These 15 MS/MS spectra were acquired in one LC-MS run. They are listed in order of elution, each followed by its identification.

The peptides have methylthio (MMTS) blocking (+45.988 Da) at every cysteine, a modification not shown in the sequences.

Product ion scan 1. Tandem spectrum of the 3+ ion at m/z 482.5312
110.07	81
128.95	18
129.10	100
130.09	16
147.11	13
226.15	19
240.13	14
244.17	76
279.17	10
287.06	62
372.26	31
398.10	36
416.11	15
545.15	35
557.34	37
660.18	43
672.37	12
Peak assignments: 110.07 = immonium H | 129.10 = y1-H2O | 130.09 = y1-NH3 | 147.11 = y1 | 226.15 = y2-H2O | 244.17 = y2 | 279.17 = y5²⁺ | 287.06 = b2 | 372.26 = y3 | 398.10 = b3-H2O | 416.11 = b3 | 545.15 = b4 | 557.34 = y5 | 660.18 = b5 | 672.37 = y6
Putative peptide: HCEEDNDGQKPK
Confidence in the match: secure, 99%
Species: Saccharomyces cerevisiae

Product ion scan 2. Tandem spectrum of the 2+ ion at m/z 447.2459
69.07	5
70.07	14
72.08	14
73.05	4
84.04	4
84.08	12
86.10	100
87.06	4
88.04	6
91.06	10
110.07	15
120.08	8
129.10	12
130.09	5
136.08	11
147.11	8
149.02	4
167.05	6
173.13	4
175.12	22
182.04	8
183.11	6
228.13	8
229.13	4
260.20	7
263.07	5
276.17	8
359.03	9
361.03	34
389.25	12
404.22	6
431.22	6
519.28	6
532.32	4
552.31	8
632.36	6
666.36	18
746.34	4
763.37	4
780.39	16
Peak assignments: 86.10 = immonium L/I | 87.06 = immonium N | 136.08 = immonium Y | 175.12 = y1 | 228.13 = b2 | 276.17 = y2 | 389.25 = y3 | 552.31 = y4 | 666.36 = y5 | 763.37 = y6-NH3 | 780.39 = y6
Putative peptide: INNYITR
Confidence in the match: secure, 99%
Species: Saccharomyces cerevisiae

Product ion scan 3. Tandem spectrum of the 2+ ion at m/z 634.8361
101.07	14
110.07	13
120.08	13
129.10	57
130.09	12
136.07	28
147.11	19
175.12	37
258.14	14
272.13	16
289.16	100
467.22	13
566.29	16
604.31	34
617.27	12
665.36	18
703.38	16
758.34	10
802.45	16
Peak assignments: 101.07 = immonium Q | 110.07 = immonium H | 129.10 = y1-H2O | 130.09 = y1-NH3 | 147.11 = y1 | 258.14 = y2-NH3 | 467.22 = b4 | 566.29 = b5 | 604.31 = y5 | 665.36 = b6 | 703.38 = y6 | 802.45 = y7
Putative peptide: LSEHVVPTMQK
Confidence in the match: probable, 90%
Species: Saccharomyces cerevisiae

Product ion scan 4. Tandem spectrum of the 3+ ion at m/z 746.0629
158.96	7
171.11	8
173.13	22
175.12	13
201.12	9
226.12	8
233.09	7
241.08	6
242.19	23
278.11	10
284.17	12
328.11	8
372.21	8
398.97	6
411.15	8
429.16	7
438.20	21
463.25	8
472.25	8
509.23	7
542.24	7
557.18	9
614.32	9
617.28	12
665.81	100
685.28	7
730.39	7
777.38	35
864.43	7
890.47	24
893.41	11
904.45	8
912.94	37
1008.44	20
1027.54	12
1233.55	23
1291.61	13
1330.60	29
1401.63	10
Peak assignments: 171.11 = b2 | 284.17 = y2 | 472.25 = y4 | 557.18 = internal PNDDD | 614.32 = y6 | 685.28 = internal PNDDDK | 730.39 = b13²⁺ | 777.38 = y7 | 890.47 = y8 | 912.94 = y16²⁺ | 1027.54 = y9
Putative peptide: IGLKPNDDDKLHLYAATSHK
Confidence in the match: probable, 90%
Species: Saccharomyces cerevisiae

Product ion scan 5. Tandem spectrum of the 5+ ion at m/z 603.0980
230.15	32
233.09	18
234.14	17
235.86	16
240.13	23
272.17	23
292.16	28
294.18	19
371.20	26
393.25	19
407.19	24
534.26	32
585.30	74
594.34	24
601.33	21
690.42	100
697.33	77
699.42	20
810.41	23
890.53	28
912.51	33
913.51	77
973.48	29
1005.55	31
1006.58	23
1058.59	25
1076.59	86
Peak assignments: 233.09 = b2 | 234.14 = y2 | 371.20 = y3 | 534.26 = y4 | 601.33 = internal PFVEK | 697.33 = y5 | 810.41 = y6 | 973.48 = y7
Putative peptide: TMTKPFVEKPVDGEDHNIYIYYHSK
Confidence in the match: probable, 90%
Species: Saccharomyces cerevisiae

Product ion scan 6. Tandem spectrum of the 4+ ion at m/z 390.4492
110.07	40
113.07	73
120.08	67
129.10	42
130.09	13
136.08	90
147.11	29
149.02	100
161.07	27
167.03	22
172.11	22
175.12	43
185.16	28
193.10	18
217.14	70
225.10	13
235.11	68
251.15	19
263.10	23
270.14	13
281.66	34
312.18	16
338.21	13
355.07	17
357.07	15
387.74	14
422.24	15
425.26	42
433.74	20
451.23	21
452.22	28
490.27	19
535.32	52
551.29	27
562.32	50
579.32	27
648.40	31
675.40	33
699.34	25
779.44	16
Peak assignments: 110.07 = immonium H | 120.08 = immonium F | 136.08 = immonium Y | 175.12 = y1 | 235.11 = a2 | 263.10 = b2 | 281.66 = y4²⁺ | 312.18 = y2 | 338.21 = y5²⁺ | 387.74 = y6²⁺ | 425.26 = y3 | 562.32 = y4 | 675.40 = y5
Putative peptide: DFASSGGYVLHLHR
Confidence in the match: secure, 99%
Species: Saccharomyces cerevisiae

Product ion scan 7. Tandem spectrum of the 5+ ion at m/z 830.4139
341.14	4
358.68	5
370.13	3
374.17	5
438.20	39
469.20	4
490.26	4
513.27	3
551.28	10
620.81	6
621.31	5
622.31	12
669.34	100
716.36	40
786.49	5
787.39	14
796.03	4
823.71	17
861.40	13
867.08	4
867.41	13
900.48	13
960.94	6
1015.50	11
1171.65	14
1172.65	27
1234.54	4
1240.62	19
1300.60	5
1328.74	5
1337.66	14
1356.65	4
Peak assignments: 341.14 = internal PQD | 358.68 = y6²⁺ | 438.20 = internal PPQD | 490.26 = y4 | 513.27 = b5 | 551.28 = internal PPQDL | 620.81 = y11²⁺ | 622.31 = internal PPQDLA | 669.34 = y12²⁺ | 716.36 = y6 | 787.39 = y7 | 867.08 = b25³⁺ | 867.41 = b25³⁺ 13C | 900.48 = y8 | 1015.50 = y9 | 1240.62 = y11 | 1337.66 = y12 | 1356.65 = b26²⁺
Putative peptide: NGELVM[Oxidation]HVVSEHVENAGVHSGDATLIVPPQDLAPETVDR
Confidence in the match: probable, 90%
Species: Saccharomyces cerevisiae

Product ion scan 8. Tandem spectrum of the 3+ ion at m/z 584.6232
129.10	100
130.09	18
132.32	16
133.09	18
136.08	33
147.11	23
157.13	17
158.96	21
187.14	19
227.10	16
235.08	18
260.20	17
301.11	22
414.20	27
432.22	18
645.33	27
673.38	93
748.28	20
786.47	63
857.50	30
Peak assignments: 129.10 = y1-H2O | 130.09 = y1-NH3 | 147.11 = y1 | 187.14 = y3²⁺ | 260.20 = y2 | 301.11 = b5-H2O²⁺ | 414.20 = internal AIDN | 673.38 = y6 | 786.47 = y7 | 857.50 = y8
Putative peptide: EMKDDFEAIDNAILK
Confidence in the match: probable, 90%
Species: Saccharomyces cerevisiae

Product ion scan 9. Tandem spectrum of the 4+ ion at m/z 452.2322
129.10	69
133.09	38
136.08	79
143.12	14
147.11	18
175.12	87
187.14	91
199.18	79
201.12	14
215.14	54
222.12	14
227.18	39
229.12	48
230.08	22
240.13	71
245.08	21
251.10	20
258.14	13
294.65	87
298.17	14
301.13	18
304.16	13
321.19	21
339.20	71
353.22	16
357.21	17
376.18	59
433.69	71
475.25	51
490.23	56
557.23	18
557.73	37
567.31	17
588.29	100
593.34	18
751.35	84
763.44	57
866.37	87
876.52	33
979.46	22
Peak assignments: 136.08 = immonium Y | 175.12 = y1 | 199.18 = internal LL-CO | 201.12 = internal LD-CO | 227.18 = internal LL | 229.12 = internal LD | 240.13 = b2-H2O | 245.08 = internal DE | 258.14 = b2 | 294.65 = y4²⁺ | 301.13 = internal YH | 304.16 = y2 | 339.20 = b3-H2O | 357.21 = b3 | 376.18 = y5²⁺ | 433.69 = y6²⁺ | 490.23 = y7²⁺ | 567.31 = b5-H2O | 588.29 = y4 | 751.35 = y5 | 866.37 = y6 | 979.46 = y7
Putative peptide: EKVLDELLDYHFER
Confidence in the match: secure, 99%
Species: Saccharomyces cerevisiae

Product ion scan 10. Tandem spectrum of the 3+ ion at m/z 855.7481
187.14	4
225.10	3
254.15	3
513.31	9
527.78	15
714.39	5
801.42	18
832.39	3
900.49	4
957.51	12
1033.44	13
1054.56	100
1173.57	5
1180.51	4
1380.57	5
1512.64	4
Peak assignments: 254.15 = internal PGV | 513.31 = y5 | 527.78 = y11²⁺ | 714.39 = y7 | 801.42 = y8 | 900.49 = y9 | 957.51 = y10 | 1033.44 = b10 | 1054.56 = y11 | 1173.57 = y23-NH3²⁺ | 1180.51 = b11 | 1380.57 = b13-H2O
Putative peptide: DSSGSIDKNEFMSIPGVSSNPLAGR
Confidence in the match: probable, 90%
Species: Saccharomyces cerevisiae

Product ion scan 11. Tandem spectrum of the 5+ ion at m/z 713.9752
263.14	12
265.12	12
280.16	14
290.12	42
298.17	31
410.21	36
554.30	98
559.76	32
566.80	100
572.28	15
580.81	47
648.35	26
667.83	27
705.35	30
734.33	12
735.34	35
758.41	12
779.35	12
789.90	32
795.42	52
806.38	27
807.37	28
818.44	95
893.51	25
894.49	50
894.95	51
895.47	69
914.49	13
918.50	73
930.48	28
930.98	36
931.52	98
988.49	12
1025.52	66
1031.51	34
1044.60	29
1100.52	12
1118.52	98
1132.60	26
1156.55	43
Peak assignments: 280.16 = internal PLS-H2O | 298.17 = internal PLS | 566.80 = y9²⁺ | 667.83 = y11²⁺ | 789.90 = y13²⁺ | 818.44 = b7 | 894.95 = y15²⁺ | 914.49 = b8-NH3 | 930.48 = y16²⁺ | 930.98 = y16²⁺ 13C | 931.52 = b8 | 1031.51 = y18²⁺ | 1044.60 = b9 | 1132.60 = y9 | 1156.55 = y20²⁺
Putative peptide: IIYKGENLLPLSYSDAPIMISDHRPVYAAYR
Confidence in the match: probable, 90%
Species: Saccharomyces cerevisiae

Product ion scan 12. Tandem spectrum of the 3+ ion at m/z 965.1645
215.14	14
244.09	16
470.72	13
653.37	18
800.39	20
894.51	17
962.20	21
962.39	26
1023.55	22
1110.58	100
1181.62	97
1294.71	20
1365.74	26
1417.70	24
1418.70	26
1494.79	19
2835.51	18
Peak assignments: 244.09 = internal NE | 653.37 = y5 | 800.39 = b14²⁺ | 894.51 = y7 | 1023.55 = y8 | 1110.58 = y9 | 1181.62 = y10 | 1294.71 = y11 | 1365.74 = y12 | 1494.79 = y13
Putative peptide: EGKKPM[Oxidation]NEIENLEALASEIQYVMLK
Confidence in the match: probable, 90%
Species: Saccharomyces cerevisiae

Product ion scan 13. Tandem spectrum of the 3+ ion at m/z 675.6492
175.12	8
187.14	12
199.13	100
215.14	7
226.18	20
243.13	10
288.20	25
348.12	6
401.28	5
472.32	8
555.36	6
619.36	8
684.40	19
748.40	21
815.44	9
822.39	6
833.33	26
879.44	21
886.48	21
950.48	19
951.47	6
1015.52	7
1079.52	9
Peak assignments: 175.12 = y1 | 215.14 = internal LE-CO | 243.13 = internal LE | 288.20 = y2 | 348.12 = b3 | 401.28 = y3 | 472.32 = y4 | 555.36 = y5-CH4SO | 619.36 = y5 | 684.40 = y6-CH4SO | 748.40 = y6 | 815.44 = y7-CH4SO | 833.33 = b8 | 879.44 = y7 | 886.48 = y8-CH4SO | 950.48 = y8 | 1015.52 = y9-CH4SO | 1079.52 = y9
Putative peptide: AEM[Oxidation]DIDAALEAMEM[Oxidation]ALLR
Confidence in the match: secure, 99%
Species: Saccharomyces cerevisiae

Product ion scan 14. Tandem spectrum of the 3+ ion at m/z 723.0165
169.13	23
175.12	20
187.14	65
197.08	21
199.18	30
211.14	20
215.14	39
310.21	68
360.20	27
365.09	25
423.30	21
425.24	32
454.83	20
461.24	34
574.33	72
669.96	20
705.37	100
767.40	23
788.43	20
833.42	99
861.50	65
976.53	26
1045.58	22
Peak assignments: 175.12 = y1 | 187.14 = internal LT-CO | 215.14 = internal LT | 310.21 = internal PVI | 360.20 = y3 | 365.09 = b3 | 425.24 = internal PVID | 461.24 = y4 | 574.33 = y5 | 705.37 = y6 | 833.42 = y7 | 1045.58 = y9
Putative peptide: SCQMTTPVIDVIQMLTQGR
Confidence in the match: probable, 90%
Species: Saccharomyces cerevisiae

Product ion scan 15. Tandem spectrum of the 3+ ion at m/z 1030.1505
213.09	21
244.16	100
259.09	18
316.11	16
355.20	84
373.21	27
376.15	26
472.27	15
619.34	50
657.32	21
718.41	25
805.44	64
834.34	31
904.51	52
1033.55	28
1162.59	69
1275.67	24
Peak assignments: 213.09 = internal PD | 244.16 = y2 | 259.09 = internal EE | 316.11 = internal DEA | 355.20 = y3-H2O | 373.21 = y3 | 376.15 = internal PDY | 472.27 = y4 | 619.34 = y5 | 657.32 = b6-H2O | 718.41 = y6 | 805.44 = y7 | 904.51 = y8 | 1033.55 = y9 | 1162.59 = y10 | 1275.67 = y11
Putative peptide: SVPDYLTEDTTEFDEALEEVSVFVEPK
Confidence in the match: probable, 90%
Species: Saccharomyces cerevisiae

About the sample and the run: Biological source: Saccharomyces cerevisiae. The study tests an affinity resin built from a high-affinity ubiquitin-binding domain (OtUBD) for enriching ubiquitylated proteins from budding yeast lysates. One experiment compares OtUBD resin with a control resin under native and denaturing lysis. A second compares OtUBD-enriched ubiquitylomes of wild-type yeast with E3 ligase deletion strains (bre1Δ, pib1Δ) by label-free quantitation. Sample conditions: material: whole cell lysate, affinity pulldown eluate; medium: YPD; time: mid-exponential phase. Proteolytic enzyme: trypsin. Recorded on Q Exactive.